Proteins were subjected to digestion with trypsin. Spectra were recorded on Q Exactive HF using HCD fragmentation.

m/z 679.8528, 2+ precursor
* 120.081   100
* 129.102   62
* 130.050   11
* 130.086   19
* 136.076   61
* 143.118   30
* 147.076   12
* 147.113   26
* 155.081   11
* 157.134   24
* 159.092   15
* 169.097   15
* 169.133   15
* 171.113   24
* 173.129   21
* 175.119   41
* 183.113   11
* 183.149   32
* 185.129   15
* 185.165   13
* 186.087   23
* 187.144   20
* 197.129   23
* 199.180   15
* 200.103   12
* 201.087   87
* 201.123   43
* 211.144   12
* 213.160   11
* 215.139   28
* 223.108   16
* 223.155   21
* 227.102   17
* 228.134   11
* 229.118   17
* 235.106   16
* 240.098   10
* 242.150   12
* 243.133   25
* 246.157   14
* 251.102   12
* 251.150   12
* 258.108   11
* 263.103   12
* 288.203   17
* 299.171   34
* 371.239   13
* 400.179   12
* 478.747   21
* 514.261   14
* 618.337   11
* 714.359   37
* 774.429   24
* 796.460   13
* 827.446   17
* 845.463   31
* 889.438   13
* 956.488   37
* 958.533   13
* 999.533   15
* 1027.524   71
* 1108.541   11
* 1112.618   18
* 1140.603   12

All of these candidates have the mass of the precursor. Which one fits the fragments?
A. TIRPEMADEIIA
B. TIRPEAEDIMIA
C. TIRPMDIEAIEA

Answer: C

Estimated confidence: 99%
Annotation:
- b2, 215.14
- b3, 371.24
- b6, 714.36
- b7, 827.45
- b8, 956.49
- b8²⁺, 478.75
- b9, 1027.52
- b9²⁺, 514.26
- b10, 1140.60
- y2-H2O, 201.09
- b2-H2O, 197.13
- a2, 187.14
- a9, 999.53
- a10, 1112.62